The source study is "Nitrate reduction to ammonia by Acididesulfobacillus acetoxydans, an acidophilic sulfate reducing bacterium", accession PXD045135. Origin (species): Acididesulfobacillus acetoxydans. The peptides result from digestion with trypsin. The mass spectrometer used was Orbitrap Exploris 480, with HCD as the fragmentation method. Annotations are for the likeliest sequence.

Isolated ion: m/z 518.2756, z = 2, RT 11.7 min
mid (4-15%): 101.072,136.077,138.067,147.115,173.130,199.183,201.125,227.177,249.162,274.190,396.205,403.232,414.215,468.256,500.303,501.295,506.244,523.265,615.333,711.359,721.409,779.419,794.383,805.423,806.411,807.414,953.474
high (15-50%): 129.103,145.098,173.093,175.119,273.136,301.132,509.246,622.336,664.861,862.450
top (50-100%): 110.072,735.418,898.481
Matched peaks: 175.12 = y1 | 523.27 = y4 | 622.34 = y5 | 735.42 = y6 | 898.48 = y7 | 301.13 = b2 | 414.22 = b3 | 506.24 = y4-17 | 396.21 = b3-18 | 273.14 = a2 | 101.07 = imm. Q | 110.07 = imm. H | 136.08 = imm. Y
Likeliest peptide: HYIVQYGR
Conf.: 0.99
Mods: none | Precursor mass error: +6.6 ppm | Intensity explained: 60% | Cleavages seen: 5 of 7 | Species: Acididesulfobacillus acetoxydans | Observed mass: 1034.537 Da | Stretches of unproven order: Q5-G7